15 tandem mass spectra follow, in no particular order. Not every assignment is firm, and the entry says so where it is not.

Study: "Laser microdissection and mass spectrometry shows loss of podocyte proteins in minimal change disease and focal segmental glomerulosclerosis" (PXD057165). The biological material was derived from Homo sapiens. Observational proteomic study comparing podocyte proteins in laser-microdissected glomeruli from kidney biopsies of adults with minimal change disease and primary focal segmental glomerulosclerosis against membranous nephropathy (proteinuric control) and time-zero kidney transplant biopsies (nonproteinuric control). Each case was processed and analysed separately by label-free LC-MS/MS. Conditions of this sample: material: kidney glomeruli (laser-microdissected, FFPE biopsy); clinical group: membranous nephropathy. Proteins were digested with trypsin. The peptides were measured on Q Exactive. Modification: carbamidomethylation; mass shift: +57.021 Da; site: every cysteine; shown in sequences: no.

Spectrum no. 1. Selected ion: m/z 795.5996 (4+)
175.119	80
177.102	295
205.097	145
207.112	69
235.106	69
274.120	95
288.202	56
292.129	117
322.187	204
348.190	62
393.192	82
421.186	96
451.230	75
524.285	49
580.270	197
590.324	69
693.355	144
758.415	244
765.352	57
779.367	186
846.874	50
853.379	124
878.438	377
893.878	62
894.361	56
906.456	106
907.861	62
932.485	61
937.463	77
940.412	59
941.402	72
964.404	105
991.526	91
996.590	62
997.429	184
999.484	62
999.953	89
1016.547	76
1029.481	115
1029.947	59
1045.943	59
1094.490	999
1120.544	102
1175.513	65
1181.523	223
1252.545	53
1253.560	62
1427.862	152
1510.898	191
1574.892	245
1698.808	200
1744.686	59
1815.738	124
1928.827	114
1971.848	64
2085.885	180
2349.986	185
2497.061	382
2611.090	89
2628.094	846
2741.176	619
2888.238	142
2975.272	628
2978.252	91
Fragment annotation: 175.12: y1, 322.19: y2, 451.23: y3, 580.27: y4, 693.36: y5, 853.38: y6, 940.41: y7, 997.43: y8, 1094.49: y9, 1181.52: y10, 1045.94: y20(2+), 2349.99: y23, 2497.06: y24, 2628.09: y25, 2741.18: y26, 2888.24: y27, 2975.27: y28, 205.10: b2, 292.13: b3, 2085.89: b21, 2611.09: y25-NH3, 274.12: b3-H2O, 421.19: b4-H2O, 177.10: a2, 207.11: int FS-CO, 235.11: int FS, 348.19: int SFI
Peptide candidates: {"GFSFIMFTSAGSEGTGQALASPGSCLEEFR with a calcium ion in place of two protons (+37.947 Da) (unlocalised)": "very likely, 90%"}
Protein match: Collagen alpha-3(IV) chain (COL4A3, Q01955)

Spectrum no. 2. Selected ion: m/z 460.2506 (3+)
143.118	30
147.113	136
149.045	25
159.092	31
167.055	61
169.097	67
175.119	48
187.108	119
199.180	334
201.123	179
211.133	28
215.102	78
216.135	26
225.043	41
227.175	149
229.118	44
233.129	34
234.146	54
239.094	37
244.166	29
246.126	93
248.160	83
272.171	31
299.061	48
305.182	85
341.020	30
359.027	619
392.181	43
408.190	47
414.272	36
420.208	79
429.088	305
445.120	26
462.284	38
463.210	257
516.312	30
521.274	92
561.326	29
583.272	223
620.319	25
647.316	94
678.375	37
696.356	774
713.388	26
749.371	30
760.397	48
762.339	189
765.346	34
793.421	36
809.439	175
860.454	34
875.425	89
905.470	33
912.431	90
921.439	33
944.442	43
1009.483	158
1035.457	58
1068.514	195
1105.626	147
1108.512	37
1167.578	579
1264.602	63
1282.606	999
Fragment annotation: none
Peptide candidates: no reliable match

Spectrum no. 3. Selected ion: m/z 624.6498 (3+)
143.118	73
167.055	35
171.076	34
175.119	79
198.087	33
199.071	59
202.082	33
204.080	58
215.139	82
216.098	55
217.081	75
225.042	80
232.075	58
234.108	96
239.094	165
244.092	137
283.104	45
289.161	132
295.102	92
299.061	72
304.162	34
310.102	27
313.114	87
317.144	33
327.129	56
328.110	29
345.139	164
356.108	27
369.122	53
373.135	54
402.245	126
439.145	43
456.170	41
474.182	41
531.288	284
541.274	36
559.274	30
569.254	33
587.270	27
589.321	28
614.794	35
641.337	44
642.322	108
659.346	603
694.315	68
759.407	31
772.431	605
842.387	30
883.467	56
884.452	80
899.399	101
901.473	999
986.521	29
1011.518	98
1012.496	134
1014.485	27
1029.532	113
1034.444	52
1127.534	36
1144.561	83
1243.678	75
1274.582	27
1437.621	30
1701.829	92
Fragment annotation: none
Peptide candidates: unidentified

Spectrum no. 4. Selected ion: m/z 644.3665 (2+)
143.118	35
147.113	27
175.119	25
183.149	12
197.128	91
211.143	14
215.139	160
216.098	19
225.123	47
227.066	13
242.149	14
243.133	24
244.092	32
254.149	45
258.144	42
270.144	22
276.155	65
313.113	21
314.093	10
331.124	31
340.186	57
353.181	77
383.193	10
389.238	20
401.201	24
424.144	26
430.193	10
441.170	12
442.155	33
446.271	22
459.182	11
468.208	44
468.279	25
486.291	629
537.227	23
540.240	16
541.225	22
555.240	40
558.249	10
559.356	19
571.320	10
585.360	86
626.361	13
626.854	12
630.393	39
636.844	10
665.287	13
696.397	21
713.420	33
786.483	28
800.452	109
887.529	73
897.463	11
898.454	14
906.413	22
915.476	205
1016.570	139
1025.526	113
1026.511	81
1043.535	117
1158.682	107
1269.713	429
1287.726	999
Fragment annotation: 175.12: y1, 446.27: y4, 559.36: y5, 630.39: y6, 1158.68: y10, 258.14: b2, 1287.73: precursor, 143.12: imm. K(ac)
Peptide candidates: {"EKETK[Acetyl]ALSLAR": "toss-up, 40%"}

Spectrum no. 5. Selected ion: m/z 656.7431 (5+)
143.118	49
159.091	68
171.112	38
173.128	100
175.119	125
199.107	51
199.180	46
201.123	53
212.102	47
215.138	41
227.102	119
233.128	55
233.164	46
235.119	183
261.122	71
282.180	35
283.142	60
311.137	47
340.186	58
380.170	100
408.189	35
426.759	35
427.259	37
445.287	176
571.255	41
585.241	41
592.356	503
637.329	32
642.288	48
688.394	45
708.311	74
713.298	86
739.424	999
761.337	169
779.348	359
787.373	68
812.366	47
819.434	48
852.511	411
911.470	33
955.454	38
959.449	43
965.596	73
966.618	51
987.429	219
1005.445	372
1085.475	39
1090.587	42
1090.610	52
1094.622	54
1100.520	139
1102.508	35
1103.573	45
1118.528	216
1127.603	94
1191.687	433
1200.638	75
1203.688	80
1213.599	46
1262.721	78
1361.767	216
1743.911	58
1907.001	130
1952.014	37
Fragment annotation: 175.12: y1, 1090.61: y9, 1203.69: y10, 1361.77: y12, 171.11: b2, 143.12: a2
Peptide candidates: {"VADALTNAVAHVDDMPNALSALSDLHAHK[Methyl]LR": "long shot, 30%", "VADALTNAVAHVDDMPNALSALSD[Methyl]LHAHKLR": "long shot, 5%"}

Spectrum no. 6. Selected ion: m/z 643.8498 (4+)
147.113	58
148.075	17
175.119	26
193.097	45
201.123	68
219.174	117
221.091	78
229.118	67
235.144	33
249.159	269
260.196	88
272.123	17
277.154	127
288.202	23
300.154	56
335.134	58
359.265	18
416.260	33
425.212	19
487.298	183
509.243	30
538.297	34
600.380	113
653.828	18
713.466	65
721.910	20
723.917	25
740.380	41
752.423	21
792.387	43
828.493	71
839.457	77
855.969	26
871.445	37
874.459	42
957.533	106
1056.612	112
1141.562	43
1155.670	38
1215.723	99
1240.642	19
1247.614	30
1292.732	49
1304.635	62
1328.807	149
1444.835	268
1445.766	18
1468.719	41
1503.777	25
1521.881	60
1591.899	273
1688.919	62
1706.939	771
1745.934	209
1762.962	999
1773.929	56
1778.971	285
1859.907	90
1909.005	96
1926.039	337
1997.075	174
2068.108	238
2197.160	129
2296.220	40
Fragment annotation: 175.12: y1, 288.20: y2, 416.26: y3, 487.30: y4, 600.38: y5, 713.47: y6, 828.49: y7, 957.53: y8, 1056.61: y9, 1155.67: y10, 1292.73: y11, 1521.88: y13, 1778.97: y16, 1926.04: y17, 1997.08: y18, 2068.11: y19, 2197.16: y20, 2296.22: y21, 277.15: b2, 1859.91: b17, 1909.01: y17-NH3, 249.16: a2, 272.12: int EAA, 300.15: int VEA
Peptide candidates: {"LYVEAAFAGESK[Methyl]HVVEDLIAQIR": "likely, 80%", "LYVEAAFAGE[Methyl]SKHVVEDLIAQIR": "long shot, 5%"}
Protein match: Neprilysin (MME, P08473)

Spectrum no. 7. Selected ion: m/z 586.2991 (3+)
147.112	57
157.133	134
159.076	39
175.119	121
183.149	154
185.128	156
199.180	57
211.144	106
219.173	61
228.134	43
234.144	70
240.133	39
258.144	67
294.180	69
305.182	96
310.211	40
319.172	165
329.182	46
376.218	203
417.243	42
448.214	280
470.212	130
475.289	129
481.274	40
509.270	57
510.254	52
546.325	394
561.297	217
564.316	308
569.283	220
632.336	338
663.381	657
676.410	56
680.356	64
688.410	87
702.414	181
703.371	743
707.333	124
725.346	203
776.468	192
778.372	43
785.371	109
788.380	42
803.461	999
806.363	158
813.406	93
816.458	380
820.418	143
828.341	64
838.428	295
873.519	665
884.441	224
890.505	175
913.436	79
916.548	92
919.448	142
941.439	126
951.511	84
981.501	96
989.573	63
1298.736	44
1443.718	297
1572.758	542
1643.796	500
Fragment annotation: none
Peptide candidates: no confident match

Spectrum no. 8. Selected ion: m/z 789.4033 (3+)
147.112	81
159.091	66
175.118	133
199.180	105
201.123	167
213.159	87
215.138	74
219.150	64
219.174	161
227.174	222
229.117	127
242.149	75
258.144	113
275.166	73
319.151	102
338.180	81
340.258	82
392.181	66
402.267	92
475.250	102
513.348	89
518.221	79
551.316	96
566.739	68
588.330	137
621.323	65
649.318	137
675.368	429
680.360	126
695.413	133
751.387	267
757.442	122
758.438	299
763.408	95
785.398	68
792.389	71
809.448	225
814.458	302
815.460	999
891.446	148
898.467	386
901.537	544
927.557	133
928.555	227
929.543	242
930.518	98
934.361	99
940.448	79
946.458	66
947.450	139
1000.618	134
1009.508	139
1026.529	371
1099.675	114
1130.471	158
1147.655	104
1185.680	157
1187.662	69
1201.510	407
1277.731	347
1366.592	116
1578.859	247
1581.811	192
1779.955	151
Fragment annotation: 147.11: y1, 475.25: y4, 588.33: y5, 675.37: y6, 901.54: y8, 1000.62: y9, 1147.66: y10, 934.36: b8, 1366.59: b12, 201.12: y2-NH3, 1130.47: b10-H2O, 1201.51: b11-H2O
Peptide candidates: {"N[Deamidated]NNEKDM[Oxidation]ALTAFVLISLQEAK": "toss-up, 55%", "NN[Deamidated]NEKDM[Oxidation]ALTAFVLISLQEAK": "long shot, 25%", "NNN[Deamidated]EKDM[Oxidation]ALTAFVLISLQEAK": "long shot, 5%"}
Protein match: Complement C3 (C3, P01024)

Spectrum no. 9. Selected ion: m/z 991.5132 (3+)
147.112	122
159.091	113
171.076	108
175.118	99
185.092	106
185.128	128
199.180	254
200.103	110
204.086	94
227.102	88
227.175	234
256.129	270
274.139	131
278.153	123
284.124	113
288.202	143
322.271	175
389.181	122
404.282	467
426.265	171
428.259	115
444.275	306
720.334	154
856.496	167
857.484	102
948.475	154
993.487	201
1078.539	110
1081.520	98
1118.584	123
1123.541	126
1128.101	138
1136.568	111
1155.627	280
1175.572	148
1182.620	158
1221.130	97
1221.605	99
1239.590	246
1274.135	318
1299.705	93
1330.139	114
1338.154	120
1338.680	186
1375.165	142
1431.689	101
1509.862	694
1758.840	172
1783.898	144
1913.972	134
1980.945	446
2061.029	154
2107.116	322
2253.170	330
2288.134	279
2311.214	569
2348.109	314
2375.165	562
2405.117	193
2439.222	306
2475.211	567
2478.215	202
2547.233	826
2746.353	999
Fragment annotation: none
Peptide candidates: no peptide assigned

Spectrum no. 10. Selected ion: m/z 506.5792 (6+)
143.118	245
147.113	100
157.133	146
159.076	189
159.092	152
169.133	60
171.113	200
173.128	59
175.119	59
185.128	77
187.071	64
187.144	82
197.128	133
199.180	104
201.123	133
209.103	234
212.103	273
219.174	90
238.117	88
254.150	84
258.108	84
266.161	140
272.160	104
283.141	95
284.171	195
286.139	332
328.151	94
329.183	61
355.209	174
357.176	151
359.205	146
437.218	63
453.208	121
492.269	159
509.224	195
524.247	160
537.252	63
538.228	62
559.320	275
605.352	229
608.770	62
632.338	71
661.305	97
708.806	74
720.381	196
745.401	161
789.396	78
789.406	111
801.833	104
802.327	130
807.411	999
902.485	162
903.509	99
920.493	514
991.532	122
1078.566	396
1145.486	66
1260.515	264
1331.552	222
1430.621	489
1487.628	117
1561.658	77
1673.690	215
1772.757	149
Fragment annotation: 147.11: y1, 284.17: y2, 355.21: y3, 492.27: y4, 605.35: y5, 720.38: y6, 807.41: y7, 920.49: y8, 991.53: y9, 1078.57: y10, 171.11: b2, 286.14: b3, 357.18: b4, 1430.62: b14, 1561.66: b15, 1772.76: b17, 266.16: y2-H2O, 789.40: y7-H2O, 902.49: y8-H2O, 143.12: a2, 329.18: a4, 157.13: int AL-CO, 159.08: int SA, 173.13: int LS-CO, 185.13: int AL, 187.07: int AD, 201.12: int LS, 209.10: int AH, 212.10: int PN, 254.15: int ALS-H2O, 258.11: int ADA, 272.16: int ALS, 283.14: int PNA, 453.21: int SDLH
Peptide candidates: {"VADALTNAVAHVDDMPNALSALSDLHAHK with a calcium ion in place of two protons (+37.947 Da); the site is not settled": "very likely, 90%"}
Protein match: Hemoglobin subunit alpha (HBA1, P69905)

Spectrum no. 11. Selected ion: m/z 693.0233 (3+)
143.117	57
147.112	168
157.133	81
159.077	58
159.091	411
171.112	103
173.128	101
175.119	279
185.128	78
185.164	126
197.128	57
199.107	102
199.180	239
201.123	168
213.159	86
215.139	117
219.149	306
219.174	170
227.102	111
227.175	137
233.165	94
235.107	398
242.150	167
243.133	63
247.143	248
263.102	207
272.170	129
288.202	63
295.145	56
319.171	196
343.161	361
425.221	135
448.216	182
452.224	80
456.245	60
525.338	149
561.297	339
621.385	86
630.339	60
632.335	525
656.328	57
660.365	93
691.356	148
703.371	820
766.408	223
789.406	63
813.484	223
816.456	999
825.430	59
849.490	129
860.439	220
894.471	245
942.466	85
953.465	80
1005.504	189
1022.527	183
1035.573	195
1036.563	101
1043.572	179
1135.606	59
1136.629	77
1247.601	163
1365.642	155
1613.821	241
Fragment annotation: 175.12: y1, 319.17: y3, 448.22: y4, 561.30: y5, 632.34: y6, 703.37: y7, 816.46: y8, 1043.57: y10, 343.16: b3, 456.25: b4, 656.33: b6, 159.08: a2
Peptide candidates: {"GEK[Formyl]IAESYQNILAAIEGSR": "very likely, 85%"}
Monoisotopic mass: 2076.0487 Da
Explained intensity: 35%
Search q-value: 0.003
Protein match: Exostosin-1 (EXT1, Q16394)
Residues whose order the peaks leave open: G1-K3, A5-E6, S7-Q9, N10-I11, G17-S18

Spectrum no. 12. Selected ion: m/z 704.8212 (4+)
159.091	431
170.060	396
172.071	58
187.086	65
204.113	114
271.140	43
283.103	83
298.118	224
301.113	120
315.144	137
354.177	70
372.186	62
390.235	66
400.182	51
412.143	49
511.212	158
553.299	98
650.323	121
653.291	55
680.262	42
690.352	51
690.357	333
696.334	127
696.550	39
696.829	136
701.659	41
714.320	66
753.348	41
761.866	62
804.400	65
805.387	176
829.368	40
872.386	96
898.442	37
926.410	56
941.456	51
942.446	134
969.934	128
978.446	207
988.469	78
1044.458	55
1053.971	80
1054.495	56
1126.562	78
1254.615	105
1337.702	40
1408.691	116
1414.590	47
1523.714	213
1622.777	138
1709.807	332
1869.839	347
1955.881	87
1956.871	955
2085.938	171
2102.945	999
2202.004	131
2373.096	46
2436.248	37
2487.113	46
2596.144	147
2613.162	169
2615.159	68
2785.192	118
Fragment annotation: none
Peptide candidates: no reliable match

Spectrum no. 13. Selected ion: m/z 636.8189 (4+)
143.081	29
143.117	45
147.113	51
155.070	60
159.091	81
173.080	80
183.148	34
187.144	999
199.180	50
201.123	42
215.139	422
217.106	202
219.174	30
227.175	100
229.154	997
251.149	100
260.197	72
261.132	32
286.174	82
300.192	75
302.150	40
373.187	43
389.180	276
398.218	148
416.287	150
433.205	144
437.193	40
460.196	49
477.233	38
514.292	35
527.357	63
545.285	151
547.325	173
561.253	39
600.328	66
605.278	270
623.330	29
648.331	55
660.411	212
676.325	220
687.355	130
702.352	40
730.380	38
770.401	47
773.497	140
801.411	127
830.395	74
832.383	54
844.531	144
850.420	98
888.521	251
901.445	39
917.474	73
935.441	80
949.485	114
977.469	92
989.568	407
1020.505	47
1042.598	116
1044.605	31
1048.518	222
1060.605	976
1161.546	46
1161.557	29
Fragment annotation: none
Peptide candidates: not identified

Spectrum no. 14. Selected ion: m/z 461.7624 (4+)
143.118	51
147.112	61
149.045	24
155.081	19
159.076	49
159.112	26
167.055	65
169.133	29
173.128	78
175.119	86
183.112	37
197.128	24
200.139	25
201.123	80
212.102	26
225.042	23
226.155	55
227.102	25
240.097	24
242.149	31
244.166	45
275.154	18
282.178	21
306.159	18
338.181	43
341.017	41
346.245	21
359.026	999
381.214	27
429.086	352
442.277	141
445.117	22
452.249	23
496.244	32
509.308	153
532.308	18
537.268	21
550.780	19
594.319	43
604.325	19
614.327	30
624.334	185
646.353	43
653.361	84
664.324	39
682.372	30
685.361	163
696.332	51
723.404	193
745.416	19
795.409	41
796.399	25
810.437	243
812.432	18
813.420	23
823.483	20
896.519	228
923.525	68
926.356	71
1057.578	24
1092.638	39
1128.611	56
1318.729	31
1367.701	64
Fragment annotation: 147.11: y1, 244.17: y2, 896.52: y8, 1092.64: y10, 1318.73: y12, 159.08: b2, 226.16: y2-H2O, 212.10: b3-H2O
Peptide candidates: {"ASAAPKPEPVPVQK[Methyl]GEPK": "long shot, 30%", "ASAAPKPEPVPVQKGE[Methyl]PK": "long shot, 5%"}

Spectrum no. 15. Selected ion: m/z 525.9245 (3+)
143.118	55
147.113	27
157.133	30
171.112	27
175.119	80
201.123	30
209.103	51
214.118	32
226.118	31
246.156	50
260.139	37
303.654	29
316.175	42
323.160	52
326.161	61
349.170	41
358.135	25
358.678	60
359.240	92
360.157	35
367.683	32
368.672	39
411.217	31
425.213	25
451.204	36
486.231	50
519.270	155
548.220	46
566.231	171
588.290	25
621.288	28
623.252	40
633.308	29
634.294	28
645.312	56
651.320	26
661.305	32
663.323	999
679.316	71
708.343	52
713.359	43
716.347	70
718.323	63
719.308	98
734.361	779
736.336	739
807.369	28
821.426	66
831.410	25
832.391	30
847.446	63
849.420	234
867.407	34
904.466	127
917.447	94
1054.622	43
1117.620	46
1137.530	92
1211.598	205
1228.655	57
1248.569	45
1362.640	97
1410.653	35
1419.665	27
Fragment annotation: 147.11: y1, 349.17: y3, 486.23: y4, 713.36: y6, 917.45: y8, 1137.53: y10, 1362.64: y12, 1419.67: y13, 214.12: b2, 1248.57: y11-NH3
Peptide candidates: {"K[Formyl]GPQGYGFNLHSDK": "toss-up, 40%"}